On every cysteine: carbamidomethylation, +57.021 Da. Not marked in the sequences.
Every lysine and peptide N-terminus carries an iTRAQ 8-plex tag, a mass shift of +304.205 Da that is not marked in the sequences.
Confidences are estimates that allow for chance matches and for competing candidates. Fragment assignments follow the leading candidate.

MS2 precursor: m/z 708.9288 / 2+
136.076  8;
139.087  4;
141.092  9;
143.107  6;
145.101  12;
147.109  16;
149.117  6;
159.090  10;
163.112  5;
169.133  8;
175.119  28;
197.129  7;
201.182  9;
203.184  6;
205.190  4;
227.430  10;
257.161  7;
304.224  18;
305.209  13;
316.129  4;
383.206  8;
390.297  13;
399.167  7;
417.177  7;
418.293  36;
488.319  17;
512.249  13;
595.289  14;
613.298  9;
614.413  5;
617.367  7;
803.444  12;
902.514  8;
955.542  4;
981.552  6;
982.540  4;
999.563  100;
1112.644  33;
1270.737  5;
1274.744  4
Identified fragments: 175.119: y(1); 488.319: y(4); 617.367: y(5); 803.444: y(6); 902.514: y(7); 999.563: y(8); 418.293: b(1); 614.413: b(3); 257.161: y(2)-17; 981.552: y(8)-18; 982.540: y(8)-17; 390.297: a(1); 169.133: int PV-28; 197.129: int PV; 316.129: int WE; 383.206: int PVW; 399.167: int WET-18; 417.177: int WET; 512.249: int PVWE; 613.298: int PVWET; 159.090: Imm-W
What it could be:
* LPVWETIVR [0.99]
Precursor error: -0.9 ppm
Explained intensity: 63%
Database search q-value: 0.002
Source protein: peptidylprolyl isomerase (AIP, A0A8C2RMQ7)
Protein's organism: Capra hircus
Measured neutral mass: 1415.843 Da
Order not shown by the fragments: T6-V8

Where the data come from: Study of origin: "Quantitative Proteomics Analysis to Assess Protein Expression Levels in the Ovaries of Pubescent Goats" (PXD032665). The sample derives from Capra hircus. Experimental condition: strain: Anhui white goat; material: ovary; itraq mix: prepubertal and pubertal ovaries. Digestion enzyme: trypsin. Instrument | Q Exactive HF.